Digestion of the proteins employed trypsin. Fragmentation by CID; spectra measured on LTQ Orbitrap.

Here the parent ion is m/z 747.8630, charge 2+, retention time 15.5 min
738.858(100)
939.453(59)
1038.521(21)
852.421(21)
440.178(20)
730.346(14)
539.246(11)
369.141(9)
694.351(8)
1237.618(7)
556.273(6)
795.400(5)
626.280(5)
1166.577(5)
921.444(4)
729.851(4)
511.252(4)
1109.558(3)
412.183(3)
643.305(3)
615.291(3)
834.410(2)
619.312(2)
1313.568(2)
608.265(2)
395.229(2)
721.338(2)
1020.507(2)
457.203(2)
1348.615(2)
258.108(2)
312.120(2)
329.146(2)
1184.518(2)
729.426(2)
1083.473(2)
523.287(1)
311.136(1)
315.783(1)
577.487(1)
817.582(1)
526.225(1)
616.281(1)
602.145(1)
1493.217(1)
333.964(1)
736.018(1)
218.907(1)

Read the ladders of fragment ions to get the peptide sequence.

The precursor at m/z 747.8630 with charge 2+ has a neutral mass of 1493.711 Da.

y series, read from the C-terminus, beginning at water plus a proton (19.018):
y 395.229: +376.211 = unidentified residues
y 523.287: +128.058 = Q
y 694.351: +171.064 = a gap that fits G + N (order open)
y 795.400: +101.049 = T
y 852.421: +57.021 = G
y 939.453: +87.032 = S
y 1038.521: +99.068 = V
y 1109.558: +71.037 = A
y 1166.577: +57.019 = G
y 1237.618: +71.041 = A
What remains between the final y ion and the whole peptide (MH+)? 257.10 = a gap that fits A + W, or C(+57.02) + P, or E + Q (order open)

Reading from the N-terminal end, the b series starts at a proton (1.007):
b2 258.108: +257.101 = a gap that fits A + W, or C(+57.02) + P, or E + Q (order open)
b3 329.146: +71.038 = A
b 457.203: +128.057 = a gap that fits Q, or A + G (order open)
b 556.273: +99.070 = V
b 643.305: +87.032 = S
b 1348.615: +705.310 = unidentified residues
From: last b ion; to: whole peptide (MH+ - H2O); difference: 128.09 = K

Across the two ladders, b 1348.615 to the complement of y 395.229: 248.12 = a gap that fits F + T (order open)

The steps fix [257.101 Da]AGAVSGT[171.064 Da]Q[248.12 Da]K, where a mass stands for residues that they leave open.

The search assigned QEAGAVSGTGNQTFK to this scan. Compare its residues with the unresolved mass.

257.101 Da is QE, whose residues add up to 257.101.
171.064 Da is GN, whose residues add up to 171.064.
248.12 Da is TF, whose residues add up to 248.116.
Peptide mass: 1493.711 Da (calculated).

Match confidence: almost certain
Ions assigned: y3 (395.229), y4 (523.287), y6 (694.351), y7 (795.400), y8 (852.421), y9 (939.453), y10 (1038.521), y11 (1109.558), y12 (1166.577), y13 (1237.618), y13++ (619.312), b2 (258.108), b3 (329.146), b5 (457.203), b6 (556.273), b7 (643.305), b14 (1348.615), y8-H2O (834.410), y9-H2O (921.444), y10-H2O (1020.507), y10-NH3++ (511.252), b3-H2O (311.136), b3-NH3 (312.120), b4-NH3 (369.141), b5-NH3 (440.178), b6-NH3 (539.246), b7-NH3 (626.280), b12-NH3 (1083.473), b13-NH3 (1184.518), prec-H2O++ (738.858)